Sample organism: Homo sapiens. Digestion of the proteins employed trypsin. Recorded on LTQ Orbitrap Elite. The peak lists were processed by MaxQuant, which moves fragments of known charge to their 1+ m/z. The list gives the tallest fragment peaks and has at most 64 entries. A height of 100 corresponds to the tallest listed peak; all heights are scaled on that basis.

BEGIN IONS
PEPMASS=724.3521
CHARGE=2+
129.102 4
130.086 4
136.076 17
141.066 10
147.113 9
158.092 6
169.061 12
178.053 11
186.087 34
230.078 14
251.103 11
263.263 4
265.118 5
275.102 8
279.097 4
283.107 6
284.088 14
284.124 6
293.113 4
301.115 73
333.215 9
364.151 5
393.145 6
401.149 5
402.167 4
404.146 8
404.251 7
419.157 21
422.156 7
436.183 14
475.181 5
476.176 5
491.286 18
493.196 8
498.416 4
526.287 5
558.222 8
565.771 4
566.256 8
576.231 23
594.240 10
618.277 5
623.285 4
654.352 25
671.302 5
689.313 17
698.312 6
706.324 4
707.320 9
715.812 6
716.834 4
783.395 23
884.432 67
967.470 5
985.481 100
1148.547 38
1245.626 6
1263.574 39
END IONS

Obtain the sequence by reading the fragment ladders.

Precursor neutral mass is 1446.690 Da (m/z 724.3521, charge state 2+).

y series, C-terminal residue first, counted from water plus a proton (19.018):
y1 147.113: +128.095 = K
y3 333.215: +186.102 = tentatively S + V, order unknown
y4 404.251: +71.036 = A
y5 491.286: +87.035 = S
y6 654.352: +163.066 = Y
y7 783.395: +129.043 = E
y8 884.432: +101.037 = T
y9 985.481: +101.049 = T
y10 1148.547: +163.066 = Y
From the last y ion to the whole peptide (MH+): 299.15 = tentatively L/I + W, order unknown

So far the sequence reads [299.15 Da]YTTEYSA[186.102 Da]K, with masses in place of the unread parts.

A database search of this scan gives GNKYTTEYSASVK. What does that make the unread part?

Gap 299.15 -> GNK (299.159)
Gap 186.102 -> SV (186.100)
The peptide's calculated mass is 1446.699 Da.

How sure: 0.90
Explained peaks:
y1-H2O: 129.102
y1-NH3: 130.086
immonium Y: 136.076
y1: 147.113
internal YS: 251.103
internal YT: 265.118
internal EY-H2O: 275.102
internal EY: 293.113
y3: 333.215
y4: 404.251
y5: 491.286
y10-H2O^2: 565.771
y10-NH3^2: 566.256
y6: 654.352
y7: 783.395
y8: 884.432
y9-H2O: 967.470
y9: 985.481
y10: 1148.547